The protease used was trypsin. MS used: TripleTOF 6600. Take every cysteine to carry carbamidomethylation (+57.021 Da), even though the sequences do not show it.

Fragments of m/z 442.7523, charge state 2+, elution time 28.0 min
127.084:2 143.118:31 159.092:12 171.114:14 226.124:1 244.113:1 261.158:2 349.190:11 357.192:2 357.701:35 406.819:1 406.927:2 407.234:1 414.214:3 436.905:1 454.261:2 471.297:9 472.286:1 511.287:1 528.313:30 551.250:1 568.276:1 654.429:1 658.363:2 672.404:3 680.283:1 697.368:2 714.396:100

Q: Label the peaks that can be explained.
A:
a2+ 143.118
immonium W 159.092
b2+ 171.114
y2+ 261.158
y6-NH3++ 349.190
b3+ 357.192
y6++ 357.701
y7++ 407.234
b4+ 414.214
y4-NH3+ 454.261
y4+ 471.297
y5-NH3+ 511.287
y5+ 528.313
y6-NH3+ 697.368
y6+ 714.396

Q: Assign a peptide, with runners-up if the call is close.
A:
* AVWGPLNK (99%)

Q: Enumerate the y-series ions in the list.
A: y2, y4, y5, y6 and y7.

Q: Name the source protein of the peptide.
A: Eukaryotic translation initiation factor 3 subunit I (CEY00_Acc11423, A0A2R6R2A0), residues 152 to 159; the same sequence is also encoded elsewhere (other genes: 1).

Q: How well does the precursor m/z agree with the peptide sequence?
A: From the calculated m/z, 442.7531, an error of -1.7 ppm follows.